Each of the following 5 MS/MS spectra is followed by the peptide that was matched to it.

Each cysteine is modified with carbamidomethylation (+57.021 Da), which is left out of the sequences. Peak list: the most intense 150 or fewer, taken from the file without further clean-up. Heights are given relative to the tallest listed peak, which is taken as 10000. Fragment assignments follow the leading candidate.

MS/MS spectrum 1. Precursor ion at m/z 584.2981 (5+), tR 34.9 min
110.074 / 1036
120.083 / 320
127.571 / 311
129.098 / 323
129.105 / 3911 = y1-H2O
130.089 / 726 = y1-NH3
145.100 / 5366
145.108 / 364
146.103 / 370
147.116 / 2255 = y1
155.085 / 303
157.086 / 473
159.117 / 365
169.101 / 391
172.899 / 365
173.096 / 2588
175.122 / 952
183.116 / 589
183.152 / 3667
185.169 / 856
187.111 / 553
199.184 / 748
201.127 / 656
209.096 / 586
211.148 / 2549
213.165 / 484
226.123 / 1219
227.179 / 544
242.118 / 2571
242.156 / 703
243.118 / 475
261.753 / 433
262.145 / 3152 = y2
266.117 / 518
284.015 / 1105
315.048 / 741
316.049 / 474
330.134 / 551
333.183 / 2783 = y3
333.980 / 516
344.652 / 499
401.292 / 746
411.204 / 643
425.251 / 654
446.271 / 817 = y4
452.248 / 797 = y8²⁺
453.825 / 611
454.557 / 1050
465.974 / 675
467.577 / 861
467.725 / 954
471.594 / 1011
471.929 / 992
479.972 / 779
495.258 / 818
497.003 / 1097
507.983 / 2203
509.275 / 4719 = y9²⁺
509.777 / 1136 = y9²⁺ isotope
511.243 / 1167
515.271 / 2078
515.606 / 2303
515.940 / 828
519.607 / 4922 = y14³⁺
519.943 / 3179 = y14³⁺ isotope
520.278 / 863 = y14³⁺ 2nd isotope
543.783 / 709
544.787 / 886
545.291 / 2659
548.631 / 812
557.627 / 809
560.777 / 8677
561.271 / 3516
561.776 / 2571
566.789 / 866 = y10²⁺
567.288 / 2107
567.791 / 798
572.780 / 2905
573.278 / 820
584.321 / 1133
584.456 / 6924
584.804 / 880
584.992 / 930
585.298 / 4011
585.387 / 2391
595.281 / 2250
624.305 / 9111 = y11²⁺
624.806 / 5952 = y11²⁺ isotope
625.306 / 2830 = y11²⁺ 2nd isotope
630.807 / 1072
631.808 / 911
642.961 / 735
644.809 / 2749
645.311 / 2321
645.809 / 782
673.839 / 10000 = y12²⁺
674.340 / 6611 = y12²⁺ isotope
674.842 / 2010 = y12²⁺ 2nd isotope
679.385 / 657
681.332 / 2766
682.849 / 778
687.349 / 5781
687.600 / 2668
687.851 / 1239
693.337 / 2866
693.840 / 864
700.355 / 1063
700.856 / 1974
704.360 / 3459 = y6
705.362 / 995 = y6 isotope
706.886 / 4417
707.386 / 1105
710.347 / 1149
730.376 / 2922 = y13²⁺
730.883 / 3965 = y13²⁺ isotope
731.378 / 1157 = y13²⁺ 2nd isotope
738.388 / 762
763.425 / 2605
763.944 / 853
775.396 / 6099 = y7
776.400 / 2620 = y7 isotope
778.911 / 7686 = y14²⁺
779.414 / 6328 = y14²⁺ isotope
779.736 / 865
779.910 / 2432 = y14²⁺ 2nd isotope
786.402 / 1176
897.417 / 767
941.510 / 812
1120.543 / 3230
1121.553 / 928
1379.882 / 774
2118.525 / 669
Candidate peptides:
1) (ac)-SELSTVTLRTACPLVDDNKAEEIADK 0.90
Mods: acetylation on the N-terminus
Error: +5.3 ppm
Share of listed intensity explained: 41%
Source protein: Astrotactin-2 (ASTN2, O75129)

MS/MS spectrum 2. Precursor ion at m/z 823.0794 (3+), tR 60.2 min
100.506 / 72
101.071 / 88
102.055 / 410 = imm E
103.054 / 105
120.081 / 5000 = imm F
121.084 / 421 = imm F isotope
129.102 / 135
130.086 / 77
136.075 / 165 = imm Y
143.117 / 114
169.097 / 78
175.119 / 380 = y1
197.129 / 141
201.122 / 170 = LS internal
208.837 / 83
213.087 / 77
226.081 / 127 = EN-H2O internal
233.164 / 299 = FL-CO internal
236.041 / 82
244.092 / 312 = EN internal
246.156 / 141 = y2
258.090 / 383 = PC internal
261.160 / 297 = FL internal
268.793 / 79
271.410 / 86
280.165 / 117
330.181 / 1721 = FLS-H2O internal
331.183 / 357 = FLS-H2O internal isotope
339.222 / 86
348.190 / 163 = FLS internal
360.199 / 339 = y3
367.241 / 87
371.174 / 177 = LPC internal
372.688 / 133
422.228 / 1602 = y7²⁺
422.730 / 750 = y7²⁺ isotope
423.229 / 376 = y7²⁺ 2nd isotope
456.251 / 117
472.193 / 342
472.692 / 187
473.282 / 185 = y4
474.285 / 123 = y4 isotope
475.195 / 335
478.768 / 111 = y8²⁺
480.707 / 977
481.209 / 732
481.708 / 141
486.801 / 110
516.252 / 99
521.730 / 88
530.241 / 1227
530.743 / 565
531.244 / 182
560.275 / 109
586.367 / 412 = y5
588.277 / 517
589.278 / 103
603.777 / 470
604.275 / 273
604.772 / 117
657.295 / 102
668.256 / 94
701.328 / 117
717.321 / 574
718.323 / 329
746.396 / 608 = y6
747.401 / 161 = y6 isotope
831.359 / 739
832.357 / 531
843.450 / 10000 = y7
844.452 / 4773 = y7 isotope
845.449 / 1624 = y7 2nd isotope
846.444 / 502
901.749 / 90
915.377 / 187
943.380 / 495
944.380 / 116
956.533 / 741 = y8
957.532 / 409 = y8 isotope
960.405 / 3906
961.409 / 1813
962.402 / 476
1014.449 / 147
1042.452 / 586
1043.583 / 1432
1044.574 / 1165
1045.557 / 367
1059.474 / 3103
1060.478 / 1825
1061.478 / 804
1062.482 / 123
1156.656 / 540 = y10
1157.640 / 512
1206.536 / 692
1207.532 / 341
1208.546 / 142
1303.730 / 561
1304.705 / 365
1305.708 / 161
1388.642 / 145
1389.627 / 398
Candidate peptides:
1) (carb)-KGMYGIENEVFLSLPCILNAR 0.90
Mods: carbamylation on the N-terminus
Error: -9.5 ppm
Share of listed intensity explained: 52%
Source protein: L-lactate dehydrogenase B chain (LDHB, P07195)

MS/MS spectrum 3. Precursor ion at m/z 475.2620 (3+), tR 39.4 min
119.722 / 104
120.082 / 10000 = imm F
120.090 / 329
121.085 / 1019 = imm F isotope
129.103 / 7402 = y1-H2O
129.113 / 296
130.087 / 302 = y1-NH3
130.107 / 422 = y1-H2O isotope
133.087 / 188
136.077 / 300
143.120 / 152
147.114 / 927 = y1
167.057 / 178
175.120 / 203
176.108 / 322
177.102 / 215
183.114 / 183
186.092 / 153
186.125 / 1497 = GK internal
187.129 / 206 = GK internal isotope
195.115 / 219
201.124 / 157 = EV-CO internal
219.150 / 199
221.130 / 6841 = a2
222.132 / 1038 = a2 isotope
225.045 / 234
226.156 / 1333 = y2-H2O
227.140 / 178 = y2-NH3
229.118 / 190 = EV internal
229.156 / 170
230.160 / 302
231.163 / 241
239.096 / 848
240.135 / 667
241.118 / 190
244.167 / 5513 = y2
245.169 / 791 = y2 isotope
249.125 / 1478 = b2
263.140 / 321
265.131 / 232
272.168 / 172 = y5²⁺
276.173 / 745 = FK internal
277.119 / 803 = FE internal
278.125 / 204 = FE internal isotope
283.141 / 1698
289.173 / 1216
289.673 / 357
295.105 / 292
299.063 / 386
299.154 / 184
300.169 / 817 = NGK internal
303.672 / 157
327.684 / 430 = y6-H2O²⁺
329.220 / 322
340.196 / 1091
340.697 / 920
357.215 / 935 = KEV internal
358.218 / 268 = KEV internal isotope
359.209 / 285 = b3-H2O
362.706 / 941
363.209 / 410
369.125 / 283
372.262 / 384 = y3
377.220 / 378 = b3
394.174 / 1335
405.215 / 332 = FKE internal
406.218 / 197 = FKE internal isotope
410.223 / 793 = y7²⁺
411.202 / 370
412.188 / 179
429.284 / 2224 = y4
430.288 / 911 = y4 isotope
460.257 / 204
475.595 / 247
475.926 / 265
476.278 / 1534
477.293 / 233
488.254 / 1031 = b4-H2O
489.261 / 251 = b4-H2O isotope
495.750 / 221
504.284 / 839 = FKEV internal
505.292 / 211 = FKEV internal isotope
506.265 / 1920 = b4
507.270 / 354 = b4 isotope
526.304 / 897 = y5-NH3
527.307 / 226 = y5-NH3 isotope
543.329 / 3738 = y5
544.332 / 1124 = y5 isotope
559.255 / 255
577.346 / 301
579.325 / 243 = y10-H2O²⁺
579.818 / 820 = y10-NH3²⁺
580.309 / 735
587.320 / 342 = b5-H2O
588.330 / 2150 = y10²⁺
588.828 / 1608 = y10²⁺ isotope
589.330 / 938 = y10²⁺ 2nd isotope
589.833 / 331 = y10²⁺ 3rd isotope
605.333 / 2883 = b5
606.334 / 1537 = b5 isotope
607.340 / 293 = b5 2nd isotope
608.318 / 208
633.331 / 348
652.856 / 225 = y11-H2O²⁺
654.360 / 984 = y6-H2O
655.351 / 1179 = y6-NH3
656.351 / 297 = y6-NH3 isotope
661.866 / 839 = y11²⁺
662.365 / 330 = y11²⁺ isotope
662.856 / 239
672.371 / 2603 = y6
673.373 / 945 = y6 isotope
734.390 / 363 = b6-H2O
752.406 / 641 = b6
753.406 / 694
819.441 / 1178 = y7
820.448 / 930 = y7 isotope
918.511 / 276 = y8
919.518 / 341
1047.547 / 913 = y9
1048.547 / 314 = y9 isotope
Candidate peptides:
1) TFKEVFENGKPK 0.99
Mods: none
Error: +9.4 ppm
Share of listed intensity explained: 79%
Source protein: Serine/threonine-protein phosphatase 2B catalytic subunit gamma isoform (PPP3CC, P48454)

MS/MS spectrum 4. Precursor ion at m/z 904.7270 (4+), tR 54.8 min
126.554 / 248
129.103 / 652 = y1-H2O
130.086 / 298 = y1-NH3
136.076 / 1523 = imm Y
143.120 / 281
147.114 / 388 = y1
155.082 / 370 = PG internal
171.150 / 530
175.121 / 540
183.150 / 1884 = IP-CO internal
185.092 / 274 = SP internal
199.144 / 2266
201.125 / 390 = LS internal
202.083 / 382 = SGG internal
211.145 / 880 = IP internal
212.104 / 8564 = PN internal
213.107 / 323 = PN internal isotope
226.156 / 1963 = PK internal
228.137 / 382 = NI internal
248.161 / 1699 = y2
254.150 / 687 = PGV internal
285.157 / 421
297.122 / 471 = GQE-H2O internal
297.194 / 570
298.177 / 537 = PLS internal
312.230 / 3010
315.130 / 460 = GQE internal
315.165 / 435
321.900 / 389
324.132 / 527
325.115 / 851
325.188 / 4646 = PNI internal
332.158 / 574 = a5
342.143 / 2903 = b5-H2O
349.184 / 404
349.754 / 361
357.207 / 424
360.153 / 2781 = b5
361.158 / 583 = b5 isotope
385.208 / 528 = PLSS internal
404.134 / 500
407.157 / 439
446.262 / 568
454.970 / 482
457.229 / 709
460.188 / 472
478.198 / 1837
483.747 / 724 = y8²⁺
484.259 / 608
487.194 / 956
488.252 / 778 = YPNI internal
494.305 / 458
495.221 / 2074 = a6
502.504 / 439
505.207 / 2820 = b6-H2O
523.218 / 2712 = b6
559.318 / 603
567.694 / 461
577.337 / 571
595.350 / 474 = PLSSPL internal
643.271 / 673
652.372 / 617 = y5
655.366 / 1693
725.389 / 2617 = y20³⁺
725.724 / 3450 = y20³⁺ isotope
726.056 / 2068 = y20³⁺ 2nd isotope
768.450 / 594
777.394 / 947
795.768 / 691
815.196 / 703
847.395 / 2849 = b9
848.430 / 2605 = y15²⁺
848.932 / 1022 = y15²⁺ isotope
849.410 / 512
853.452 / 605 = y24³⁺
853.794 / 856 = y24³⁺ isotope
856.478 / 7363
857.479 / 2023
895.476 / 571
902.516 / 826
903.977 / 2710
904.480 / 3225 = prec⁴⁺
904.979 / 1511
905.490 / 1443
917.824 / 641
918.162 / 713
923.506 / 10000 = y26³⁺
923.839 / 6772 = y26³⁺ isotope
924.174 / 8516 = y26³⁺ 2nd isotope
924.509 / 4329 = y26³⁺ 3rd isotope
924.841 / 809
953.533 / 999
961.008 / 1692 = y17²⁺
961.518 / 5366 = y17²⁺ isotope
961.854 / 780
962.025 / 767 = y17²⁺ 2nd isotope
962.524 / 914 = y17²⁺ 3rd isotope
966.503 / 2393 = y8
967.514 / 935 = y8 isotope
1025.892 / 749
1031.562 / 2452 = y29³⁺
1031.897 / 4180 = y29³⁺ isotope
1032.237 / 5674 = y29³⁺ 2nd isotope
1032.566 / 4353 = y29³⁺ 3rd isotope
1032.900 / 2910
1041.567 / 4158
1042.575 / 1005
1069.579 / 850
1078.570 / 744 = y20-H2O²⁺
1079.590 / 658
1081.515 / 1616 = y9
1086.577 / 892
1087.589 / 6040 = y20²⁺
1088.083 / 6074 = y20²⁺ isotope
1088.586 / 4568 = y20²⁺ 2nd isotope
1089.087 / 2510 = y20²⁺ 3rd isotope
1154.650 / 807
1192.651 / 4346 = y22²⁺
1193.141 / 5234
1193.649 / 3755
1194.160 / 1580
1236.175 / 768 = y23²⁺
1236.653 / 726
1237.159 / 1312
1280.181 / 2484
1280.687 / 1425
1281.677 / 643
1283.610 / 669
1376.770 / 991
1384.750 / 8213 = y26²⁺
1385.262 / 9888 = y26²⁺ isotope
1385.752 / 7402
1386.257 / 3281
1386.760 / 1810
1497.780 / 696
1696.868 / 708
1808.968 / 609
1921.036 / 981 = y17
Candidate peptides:
1) SSGGAYPNIPLSSPLPGVPKPVFATVDGQEKFETK selected as M+1 0.90
Mods: none
Share of listed intensity explained: 65%
Source protein: Mitochondrial-processing peptidase subunit alpha (PMPCA, Q10713)

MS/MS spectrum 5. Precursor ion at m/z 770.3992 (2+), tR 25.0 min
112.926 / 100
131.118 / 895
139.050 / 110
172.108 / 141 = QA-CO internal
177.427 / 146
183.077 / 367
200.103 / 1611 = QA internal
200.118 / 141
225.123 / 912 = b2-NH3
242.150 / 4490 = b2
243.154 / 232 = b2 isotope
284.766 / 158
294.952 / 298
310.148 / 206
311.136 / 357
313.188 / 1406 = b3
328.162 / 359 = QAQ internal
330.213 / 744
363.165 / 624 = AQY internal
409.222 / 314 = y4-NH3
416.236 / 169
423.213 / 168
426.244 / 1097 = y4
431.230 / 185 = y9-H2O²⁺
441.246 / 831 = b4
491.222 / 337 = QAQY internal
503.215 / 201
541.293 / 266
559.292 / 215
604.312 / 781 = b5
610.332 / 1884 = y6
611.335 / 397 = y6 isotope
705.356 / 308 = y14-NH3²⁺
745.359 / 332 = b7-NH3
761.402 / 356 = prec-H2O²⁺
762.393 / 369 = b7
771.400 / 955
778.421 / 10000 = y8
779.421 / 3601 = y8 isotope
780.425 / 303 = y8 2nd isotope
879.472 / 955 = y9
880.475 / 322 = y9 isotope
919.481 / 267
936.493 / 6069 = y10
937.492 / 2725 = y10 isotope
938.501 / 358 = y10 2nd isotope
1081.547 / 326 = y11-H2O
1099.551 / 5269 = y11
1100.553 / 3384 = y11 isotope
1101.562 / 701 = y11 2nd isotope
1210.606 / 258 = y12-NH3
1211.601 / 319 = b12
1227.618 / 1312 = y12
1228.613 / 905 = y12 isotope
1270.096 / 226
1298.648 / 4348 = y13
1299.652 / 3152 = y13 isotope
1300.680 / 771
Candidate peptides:
1) IQAQYGTPAPSPGPR 0.99
Mods: none
Error: -0.2 ppm
Share of listed intensity explained: 90%
Source protein: Nuclear receptor subfamily 4immunitygroup A member 1 (NR4A1, P22736)

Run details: The sample was obtained from Homo sapiens. For these spectra the fragmentation method was HCD.